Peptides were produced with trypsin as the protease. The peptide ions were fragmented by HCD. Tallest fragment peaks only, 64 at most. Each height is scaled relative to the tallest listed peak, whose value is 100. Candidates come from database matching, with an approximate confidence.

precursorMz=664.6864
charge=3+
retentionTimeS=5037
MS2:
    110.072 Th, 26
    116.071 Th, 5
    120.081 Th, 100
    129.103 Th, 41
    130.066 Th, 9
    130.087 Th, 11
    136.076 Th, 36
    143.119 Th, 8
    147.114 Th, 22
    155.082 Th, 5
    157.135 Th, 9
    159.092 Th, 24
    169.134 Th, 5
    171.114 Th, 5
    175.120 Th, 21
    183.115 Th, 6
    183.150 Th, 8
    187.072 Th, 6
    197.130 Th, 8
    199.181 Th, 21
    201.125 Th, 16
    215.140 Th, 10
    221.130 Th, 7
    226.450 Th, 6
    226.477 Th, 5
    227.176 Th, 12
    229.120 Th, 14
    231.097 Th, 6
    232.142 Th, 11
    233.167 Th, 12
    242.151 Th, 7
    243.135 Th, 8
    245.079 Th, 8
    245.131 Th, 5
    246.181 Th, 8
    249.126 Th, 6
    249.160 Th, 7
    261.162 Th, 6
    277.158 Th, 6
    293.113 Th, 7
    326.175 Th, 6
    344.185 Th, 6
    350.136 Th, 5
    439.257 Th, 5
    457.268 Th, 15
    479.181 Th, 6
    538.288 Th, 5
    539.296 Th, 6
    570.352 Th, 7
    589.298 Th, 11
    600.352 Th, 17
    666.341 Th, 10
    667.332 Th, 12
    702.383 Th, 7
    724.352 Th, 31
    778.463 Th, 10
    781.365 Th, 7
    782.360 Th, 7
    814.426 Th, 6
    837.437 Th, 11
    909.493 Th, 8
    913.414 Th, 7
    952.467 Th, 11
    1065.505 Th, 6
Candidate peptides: {"ILTELLDELDIGEYEVK": "99%"}
Modified residues: none
Mass error: +1.2 ppm
Explained intensity: 38%
Backbone bonds with an ion: 10 of 16
Observed mass: 1991.037 Da
Order not shown by the fragments: T3-E4, L6-L9, Y14-E15
Fragment annotation:
- y1-H2O, 129.103
- Imm-Y, 136.076
- y6, 724.352
- y1, 147.114
- a2, 199.181
- b4, 457.268
- b2, 227.176
- y5, 667.332
- y7, 837.437
- y15^3, 589.298
- y1-NH3, 130.087
- y8, 952.467
- y2, 246.181
- b8-H2O, 909.493
- b5, 570.352
- internal GEYE, 479.181
- internal LTE, 344.185
- internal LTE-H2O, 326.175
- y4, 538.288
- b4-H2O, 439.257
- internal GEY, 350.136